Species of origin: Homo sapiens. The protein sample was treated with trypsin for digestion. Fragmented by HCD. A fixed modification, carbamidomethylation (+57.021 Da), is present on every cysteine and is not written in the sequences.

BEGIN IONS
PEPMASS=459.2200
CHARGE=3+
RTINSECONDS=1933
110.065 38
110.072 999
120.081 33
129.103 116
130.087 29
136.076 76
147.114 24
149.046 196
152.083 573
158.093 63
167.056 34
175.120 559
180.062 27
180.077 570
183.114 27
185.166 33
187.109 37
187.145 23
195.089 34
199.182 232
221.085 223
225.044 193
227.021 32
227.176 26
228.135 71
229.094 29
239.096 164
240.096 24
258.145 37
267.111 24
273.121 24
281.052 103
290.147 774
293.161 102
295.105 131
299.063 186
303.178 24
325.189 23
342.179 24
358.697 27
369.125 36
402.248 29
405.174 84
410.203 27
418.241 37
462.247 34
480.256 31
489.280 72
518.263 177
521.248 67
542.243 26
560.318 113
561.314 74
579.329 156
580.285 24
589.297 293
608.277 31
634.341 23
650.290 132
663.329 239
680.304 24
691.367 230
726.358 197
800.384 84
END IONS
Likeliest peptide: (ac)-HLNNEHALDDR
Conf.: 0.99
Molecular formula: C56H86N20O21; Mass error: +7.6 ppm; Share of listed intensity explained: 58%; Backbone bonds with an ion: 9 of 10
Explained peaks:
y1 +R: 175.120
y2 +D: 290.147
y3 +D: 405.174
y4 +L: 518.263
y5 +A: 589.297
y6 +H: 726.358
y9(2+) +NNE: 542.243
b1 +(ac)-H: 180.077
b2 +L: 293.161
b4 +NN: 521.248
b5 +E: 650.290
y1-NH3: 158.093
y2-NH3: 273.121
a1: 152.083
internal LN: 228.135
internal NN: 229.094
internal EH: 267.111
internal LNN: 342.179
immonium H: 110.072